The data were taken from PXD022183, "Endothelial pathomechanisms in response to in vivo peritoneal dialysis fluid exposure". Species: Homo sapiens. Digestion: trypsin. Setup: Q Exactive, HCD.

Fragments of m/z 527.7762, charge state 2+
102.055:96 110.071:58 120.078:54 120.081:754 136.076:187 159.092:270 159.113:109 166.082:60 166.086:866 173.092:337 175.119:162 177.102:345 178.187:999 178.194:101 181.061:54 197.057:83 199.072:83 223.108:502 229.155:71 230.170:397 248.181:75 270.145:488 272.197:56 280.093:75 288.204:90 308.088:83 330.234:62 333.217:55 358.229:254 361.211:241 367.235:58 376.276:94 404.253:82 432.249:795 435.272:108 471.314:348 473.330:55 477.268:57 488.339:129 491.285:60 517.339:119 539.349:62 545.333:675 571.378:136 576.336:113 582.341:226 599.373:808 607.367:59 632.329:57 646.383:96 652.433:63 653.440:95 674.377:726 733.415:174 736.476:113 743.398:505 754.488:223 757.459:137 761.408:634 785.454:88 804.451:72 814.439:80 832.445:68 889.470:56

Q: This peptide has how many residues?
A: A total of 8 residues.

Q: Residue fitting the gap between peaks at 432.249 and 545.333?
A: A difference of 113.084 is observed; it matches leucine or isoleucine (L/I), residue mass 113.084.

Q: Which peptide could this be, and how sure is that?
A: [TMT6plex]-MAIESAGF (very high)

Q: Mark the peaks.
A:
166.086  y1
223.108  y2
361.211  b1
432.249  b2
545.333  b3
674.377  b4
761.408  b5
832.445  b6
889.470  b7
743.398  b5-18
814.439  b6-18
333.217  a1
404.253  a2
517.339  a3
646.383  a4
733.415  a5
804.451  a6
102.055  Imm-E
120.081  Imm-F
230.170  cleaved tag

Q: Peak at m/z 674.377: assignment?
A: The ion b4 gives the peak at m/z 674.377; it corresponds to the first 4 residues (MAIE), charge 1+.